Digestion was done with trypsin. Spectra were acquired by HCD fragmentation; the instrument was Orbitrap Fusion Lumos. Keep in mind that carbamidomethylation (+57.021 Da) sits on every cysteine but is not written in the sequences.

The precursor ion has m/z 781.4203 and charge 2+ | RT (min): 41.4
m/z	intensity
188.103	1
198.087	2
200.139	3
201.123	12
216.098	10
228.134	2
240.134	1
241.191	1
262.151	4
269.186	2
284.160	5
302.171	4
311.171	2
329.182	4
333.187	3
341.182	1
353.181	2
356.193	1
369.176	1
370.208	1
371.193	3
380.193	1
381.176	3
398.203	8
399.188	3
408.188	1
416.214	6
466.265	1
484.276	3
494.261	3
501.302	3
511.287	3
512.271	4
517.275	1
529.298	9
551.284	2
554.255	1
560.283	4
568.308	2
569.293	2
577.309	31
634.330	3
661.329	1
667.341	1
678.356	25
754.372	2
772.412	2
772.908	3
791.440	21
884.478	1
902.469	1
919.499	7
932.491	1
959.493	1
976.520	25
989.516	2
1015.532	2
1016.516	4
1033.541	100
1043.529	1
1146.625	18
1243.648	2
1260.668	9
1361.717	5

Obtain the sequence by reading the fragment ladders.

Taking the precursor at m/z 781.4203 with its charge of 2+, we get a neutral mass of 1560.826 Da.

Starting from water plus a proton (19.018), the y series reads from the C-terminus:
y2 262.151: +243.133 = possibly D + K, or R + S
y3 333.187: +71.036 = A
y5 577.309: +244.122 = possibly F + P, or L/I + M
y6 678.356: +101.047 = T
y7 791.440: +113.084 = L/I
y8 919.499: +128.059 = Q
y9 976.520: +57.021 = G
y10 1033.541: +57.021 = G
y11 1146.625: +113.084 = L/I
y12 1260.668: +114.043 = N
y13 1361.717: +101.049 = T
Going from the last y ion to the whole peptide (MH+): 200.12 = possibly L/I + S, or T + V

We read the b series from the N-terminus, starting from a proton (1.007):
b2 201.123: +200.116 = possibly L/I + S, or T + V
b3 302.171: +101.048 = T
b4 416.214: +114.043 = N
b5 529.298: +113.084 = L/I
b 884.478: +355.180 = residues not identified by this step

Together the steps give (200.116 Da)TNLGGQLT(244.122 Da)A(243.133 Da), with each open stretch written as its mass. Mass does not tell L from I, so L stands for either.

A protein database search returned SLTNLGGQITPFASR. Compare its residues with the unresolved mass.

- SL: calculated 200.116, observed 200.116
- PF: calculated 244.121, observed 244.122
- SR: calculated 243.133, observed 243.133
Total: 1560.826 Da calculated, 1560.826 Da from the precursor.

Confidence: 0.99
Explained peaks: 1033.541 [y10], 577.309 [y5], 976.520 [y9], 678.356 [y6], 791.440 [y7], 1146.625 [y11], 201.123 [b2], 216.098 [internal-TN], 1260.668 [y12], 529.298 [b5], 398.203 [b4-H2O], 919.499 [y8], 416.214 [b4], 284.160 [b3-H2O], 1361.717 [y13], 302.171 [b3], 512.271 [b5-NH3], 560.283 [y5-NH3], 329.182 [internal-LTN], 1016.516 [y10-NH3], 262.151 [y2], 333.187 [y3], 200.139 [internal-NL-CO], 501.302 [a5], 511.287 [b5-H2O], 399.188 [b4-NH3], 772.908 [precursor-NH3++], 228.134 [internal-NL], 198.087 [internal-TN-H2O], 772.412 [precursor-H2O++], 569.293 [b6-NH3], 1015.532 [y10-H2O], 311.171 [internal-LTN-H2O], 1243.648 [y12-NH3], 568.308 [b6-H2O], 754.372 [b8-NH3], 902.469 [y8-NH3], 188.103 [internal-TN-CO], 661.329 [y6-NH3], 517.275 [y10++], 884.478 [b9], 356.193 [internal-LGGQ], 959.493 [y9-NH3]